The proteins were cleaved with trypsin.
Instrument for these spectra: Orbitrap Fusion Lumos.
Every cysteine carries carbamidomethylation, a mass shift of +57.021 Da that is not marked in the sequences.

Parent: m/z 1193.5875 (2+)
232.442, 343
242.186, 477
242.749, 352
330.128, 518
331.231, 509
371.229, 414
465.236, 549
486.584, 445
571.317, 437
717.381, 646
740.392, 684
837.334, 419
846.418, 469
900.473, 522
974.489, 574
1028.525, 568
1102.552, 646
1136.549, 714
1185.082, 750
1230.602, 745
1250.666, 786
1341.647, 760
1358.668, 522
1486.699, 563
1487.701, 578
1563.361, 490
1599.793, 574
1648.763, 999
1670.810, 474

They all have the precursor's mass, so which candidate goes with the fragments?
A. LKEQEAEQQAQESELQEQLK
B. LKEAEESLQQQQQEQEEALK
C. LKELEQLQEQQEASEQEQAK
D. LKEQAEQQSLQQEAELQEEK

B, which is LKEAEESLQQQQQEQEEALK.

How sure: very high
Fragment matches: 242.186: b2; 330.128: internal-EAE; 331.231: y3; 371.229: b3; 571.317: b5; 717.381: y6; 846.418: y7; 900.473: b8; 974.489: y8; 1028.525: b9; 1102.552: y9; 1185.082: precursor-NH3 2+; 1230.602: y10; 1341.647: y11-NH3; 1358.668: y11; 1486.699: y12; 1487.701: y12 isotope; 1599.793: y13